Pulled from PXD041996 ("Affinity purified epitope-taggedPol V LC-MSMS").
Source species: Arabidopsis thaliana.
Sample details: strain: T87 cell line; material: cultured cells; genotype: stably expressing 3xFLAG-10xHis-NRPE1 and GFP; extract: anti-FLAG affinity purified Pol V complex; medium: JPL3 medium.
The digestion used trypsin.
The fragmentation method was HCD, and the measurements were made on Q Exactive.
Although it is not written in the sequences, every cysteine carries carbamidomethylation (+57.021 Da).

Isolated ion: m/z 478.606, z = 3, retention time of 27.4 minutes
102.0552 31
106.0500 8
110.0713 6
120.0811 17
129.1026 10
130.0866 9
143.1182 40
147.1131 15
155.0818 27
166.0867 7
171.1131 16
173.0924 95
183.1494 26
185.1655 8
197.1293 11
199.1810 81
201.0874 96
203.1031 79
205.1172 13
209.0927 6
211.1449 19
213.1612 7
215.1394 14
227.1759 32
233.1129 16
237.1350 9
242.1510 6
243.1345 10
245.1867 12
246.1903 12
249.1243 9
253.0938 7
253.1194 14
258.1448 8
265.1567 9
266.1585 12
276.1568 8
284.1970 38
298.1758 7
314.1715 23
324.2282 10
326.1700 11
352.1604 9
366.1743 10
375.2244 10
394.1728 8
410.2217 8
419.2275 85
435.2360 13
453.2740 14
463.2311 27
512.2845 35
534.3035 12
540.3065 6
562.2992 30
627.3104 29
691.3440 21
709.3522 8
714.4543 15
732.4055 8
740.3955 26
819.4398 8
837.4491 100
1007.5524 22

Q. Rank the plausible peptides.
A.
1. AELIGLPLDHVEK - 99%

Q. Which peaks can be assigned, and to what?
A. 102.0552 is E immonium; 110.0713 is H immonium; 129.1026 is y1-H2O; 130.0866 is y1-NH3; 143.1182 is int(IG-CO); 147.1131 is y1; 171.1131 is int(IG); 173.0924 is a2; 183.1494 is int(LP-CO); 199.1810 is int(LI-CO); 201.0874 is b2; 211.1449 is int(LP); 215.1394 is int(EL-CO); 227.1759 is int(LI); 237.1350 is int(HV); 243.1345 is int(EL); 253.0938 is int(DH); 258.1448 is y2-H2O; 276.1568 is y2; 284.1970 is int(LIG); 314.1715 is b3; 324.2282 is int(LPL); 326.1700 is int(PLD); 352.1604 is int(DHV); 375.2244 is y3; 410.2217 is y7-H2O++; 419.2275 is y7++; 463.2311 is int(PLDH); 512.2845 is y4; 562.2992 is int(PLDHV); 627.3104 is y5; 691.3440 is int(PLDHVE); 740.3955 is y6; 819.4398 is y7-H2O; 837.4491 is y7; 1007.5524 is y9

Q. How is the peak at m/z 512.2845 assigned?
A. m/z 512.2845 corresponds to y4, i.e. the last 4 residues (HVEK), charge 1+.

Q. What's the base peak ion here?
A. The ion at m/z 837.4491 is y7, corresponding to the last 7 residues (PLDHVEK), charge 1+.

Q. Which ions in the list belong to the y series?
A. y1, y2, y3, y4, y5, y6, y7 and y9.

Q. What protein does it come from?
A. 26S proteasome non-ATPase regulatory subunit 11 homolog (RPN6, Q9LP45), residues 347 to 359; it is shared, with other genes numbering 1.